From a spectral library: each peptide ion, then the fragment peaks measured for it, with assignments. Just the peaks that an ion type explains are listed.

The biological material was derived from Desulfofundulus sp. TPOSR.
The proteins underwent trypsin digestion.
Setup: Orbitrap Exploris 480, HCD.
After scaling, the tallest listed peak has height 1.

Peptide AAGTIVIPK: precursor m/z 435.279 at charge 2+
> 115.087 1.00 "a(2)";
> 129.103 0.29 "y(1)-H2O";
> 143.082 0.58 "b(2)";
> 147.114 0.16 "y(1)";
> 244.166 0.79 "y(2)";
> 355.236 0.12 "y(7)-H2O++";
> 357.253 0.15 "y(3)";
> 456.322 0.20 "y(4)";
> 569.403 0.18 "y(5)";
> 727.477 0.46 "y(7)";
> 798.509 0.12 "y(8)"
Posterior probability: 0.99